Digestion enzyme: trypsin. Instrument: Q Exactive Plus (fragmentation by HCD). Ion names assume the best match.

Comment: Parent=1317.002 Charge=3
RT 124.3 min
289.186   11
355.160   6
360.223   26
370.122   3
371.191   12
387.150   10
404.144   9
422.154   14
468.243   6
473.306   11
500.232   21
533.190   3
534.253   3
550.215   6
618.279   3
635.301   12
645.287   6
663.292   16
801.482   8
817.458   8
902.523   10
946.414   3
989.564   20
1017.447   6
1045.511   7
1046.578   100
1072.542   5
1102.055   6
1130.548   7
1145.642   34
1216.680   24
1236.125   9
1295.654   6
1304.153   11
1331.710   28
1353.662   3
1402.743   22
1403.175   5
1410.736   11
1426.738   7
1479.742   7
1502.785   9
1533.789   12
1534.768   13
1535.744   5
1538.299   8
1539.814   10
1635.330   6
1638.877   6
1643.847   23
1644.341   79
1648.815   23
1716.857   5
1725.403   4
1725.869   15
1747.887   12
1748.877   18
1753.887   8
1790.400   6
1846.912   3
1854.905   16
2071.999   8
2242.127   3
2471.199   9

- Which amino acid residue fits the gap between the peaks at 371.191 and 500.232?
  A gap of 129.041 fits glutamate (E), residue mass 129.043.

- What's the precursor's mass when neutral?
  3947.984 Da; that is (m/z − 1.00728) times 3.

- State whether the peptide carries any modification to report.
  The answer is no.

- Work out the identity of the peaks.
  y_3 289.186 | y_4 360.223 | y_5 473.306 | y_8 801.482 | y_9 902.523 | y_10 989.564 | y_11 1046.578 | y_12 1145.642 | y_13 1216.680 | y_14 1331.710 | y_15 1402.743 | y_16 1533.789 | y_17 1648.815 | y_18 1747.887 | y_26(2+) 1304.153 | y_33(2+) 1643.847 | b_3 371.191 | b_4 500.232 | b_5 663.292 | b_8 946.414 | b_9 1017.447 | b_13 1479.742 | y_26-NH3(2+) 1295.654 | y_33-NH3(2+) 1635.330 | y_34-NH3(2+) 1716.857 | b_5-H2O 645.287 | b_19-NH3 2071.999 | a_5 635.301 | int. PDAA 355.160 | int. QEE 387.150 | int. EEY-H2O 404.144 | int. EEY 422.154 | int. PDAAI 468.243 | int. QEEY 550.215 | y_33(2+) isotope 1644.341 | y_18 isotope 1748.877

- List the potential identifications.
  LQEEYPDAAILVHPESPQAIVDMADAVGSTSQLIAAAK
Probability correct: 0.99